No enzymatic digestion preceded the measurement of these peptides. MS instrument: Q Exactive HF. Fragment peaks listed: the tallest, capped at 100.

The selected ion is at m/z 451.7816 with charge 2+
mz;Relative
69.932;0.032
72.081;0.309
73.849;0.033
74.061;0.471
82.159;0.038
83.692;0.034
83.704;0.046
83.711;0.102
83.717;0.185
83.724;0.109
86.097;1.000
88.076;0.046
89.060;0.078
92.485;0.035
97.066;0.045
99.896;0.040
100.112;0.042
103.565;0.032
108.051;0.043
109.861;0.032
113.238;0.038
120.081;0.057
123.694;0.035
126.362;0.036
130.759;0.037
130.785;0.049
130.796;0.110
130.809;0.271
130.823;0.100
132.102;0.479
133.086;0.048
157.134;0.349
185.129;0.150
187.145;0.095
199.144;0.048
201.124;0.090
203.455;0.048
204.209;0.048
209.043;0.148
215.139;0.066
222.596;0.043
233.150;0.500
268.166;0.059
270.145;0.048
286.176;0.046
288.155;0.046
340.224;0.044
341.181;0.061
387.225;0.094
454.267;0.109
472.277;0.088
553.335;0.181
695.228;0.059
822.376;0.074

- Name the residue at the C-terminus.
  L/I, that is, leucine or isoleucine.

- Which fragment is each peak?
  V immonium at 72.08 | T immonium at 74.06 | L/I immonium at 86.10 | y1 at 132.10 | a2 at 157.13 | b2 at 185.13 | int VV at 199.14 | int VT at 201.12 | y2-H2O at 215.14 | y2 at 233.15 | b3-H2O at 268.17 | int TSV-H2O at 270.15 | b3 at 286.18 | int TSV at 288.16 | int TSVV at 387.23 | b5-H2O at 454.27 | b5 at 472.28 | b6-H2O at 553.34

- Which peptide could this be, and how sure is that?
  ALTSVVVTL - 0.98

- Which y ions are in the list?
  y1 and y2.

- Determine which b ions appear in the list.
  b2, b3 and b5.

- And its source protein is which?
  Cyclin-dependent kinase 6 (CDK6, Q00534), residues 175 to 183.

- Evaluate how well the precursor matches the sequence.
  Calculated m/z 451.7815 implies an error of +0.2 ppm.